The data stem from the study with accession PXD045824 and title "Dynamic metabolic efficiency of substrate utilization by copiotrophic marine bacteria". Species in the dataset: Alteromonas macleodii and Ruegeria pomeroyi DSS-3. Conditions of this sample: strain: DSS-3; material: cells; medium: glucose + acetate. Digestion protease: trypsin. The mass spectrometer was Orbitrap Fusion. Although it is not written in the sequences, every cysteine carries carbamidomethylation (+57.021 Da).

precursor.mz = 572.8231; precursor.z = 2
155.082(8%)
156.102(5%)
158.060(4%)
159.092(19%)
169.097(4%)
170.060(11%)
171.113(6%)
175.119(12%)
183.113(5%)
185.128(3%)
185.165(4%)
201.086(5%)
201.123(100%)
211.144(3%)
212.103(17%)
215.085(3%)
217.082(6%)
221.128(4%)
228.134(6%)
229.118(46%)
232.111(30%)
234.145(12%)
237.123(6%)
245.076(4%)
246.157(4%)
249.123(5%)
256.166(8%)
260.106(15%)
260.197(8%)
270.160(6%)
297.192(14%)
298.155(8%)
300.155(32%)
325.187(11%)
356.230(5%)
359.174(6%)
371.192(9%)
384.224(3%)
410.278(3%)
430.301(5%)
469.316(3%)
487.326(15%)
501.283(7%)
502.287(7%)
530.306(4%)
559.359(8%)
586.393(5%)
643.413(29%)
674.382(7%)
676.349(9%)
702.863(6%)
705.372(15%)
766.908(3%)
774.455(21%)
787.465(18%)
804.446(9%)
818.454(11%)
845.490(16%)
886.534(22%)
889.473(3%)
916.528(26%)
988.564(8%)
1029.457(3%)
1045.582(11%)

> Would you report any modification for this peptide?
No modifications to list.

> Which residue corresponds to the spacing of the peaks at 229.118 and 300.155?
Delta = 71.037; match: alanine (A) (residue mass 71.037).

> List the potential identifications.
DIAAMGVGGLLK [99%]

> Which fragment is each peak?
- a2, 201.123
- b2, 229.118
- b3, 300.155
- y7, 643.413
- y10, 916.528
- y8, 774.455
- y9, 845.490
- int. AMG, 260.106
- y5, 487.326
- b4, 371.192
- int. IAA, 256.166
- y2, 260.197
- int. GL, 171.113
- int. GGL, 228.134
- int. AMGV, 359.174
- y6, 586.393
- y4, 430.301
- int. IA, 185.128